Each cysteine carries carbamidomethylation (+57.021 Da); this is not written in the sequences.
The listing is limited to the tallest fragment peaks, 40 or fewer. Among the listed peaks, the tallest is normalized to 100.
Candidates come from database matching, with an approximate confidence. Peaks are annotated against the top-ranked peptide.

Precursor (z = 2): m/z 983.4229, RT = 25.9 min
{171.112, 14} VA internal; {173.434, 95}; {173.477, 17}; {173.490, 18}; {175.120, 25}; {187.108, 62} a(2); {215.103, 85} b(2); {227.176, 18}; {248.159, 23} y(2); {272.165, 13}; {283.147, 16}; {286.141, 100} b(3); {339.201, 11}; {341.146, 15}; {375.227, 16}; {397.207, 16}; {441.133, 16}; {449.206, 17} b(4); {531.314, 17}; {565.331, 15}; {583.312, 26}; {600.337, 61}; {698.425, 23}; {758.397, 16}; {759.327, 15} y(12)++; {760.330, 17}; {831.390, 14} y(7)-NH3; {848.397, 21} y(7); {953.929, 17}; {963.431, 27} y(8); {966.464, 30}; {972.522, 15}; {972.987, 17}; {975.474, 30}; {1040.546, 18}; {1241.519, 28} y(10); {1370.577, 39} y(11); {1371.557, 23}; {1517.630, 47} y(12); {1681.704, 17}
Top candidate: DVAYFEYDDRGEEETK
Confidence in the match: 0.99
Modified residues: none; Theoretical neutral mass: 1964.8276 Da; Precursor mass error: +1.9 ppm; Explained intensity: 44%; Backbone bonds with an ion: 8 of 15; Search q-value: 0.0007; Precursor neutral mass: 1964.831 Da

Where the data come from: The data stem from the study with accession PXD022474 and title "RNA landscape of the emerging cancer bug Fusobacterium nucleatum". Organism of origin: Fusobacterium nucleatum subsp. nucleatum ATCC 23726. Sample details: strain: ATCC 23726. The digest was prepared with trypsin. Recorded with HCD fragmentation (instrument: Orbitrap Fusion).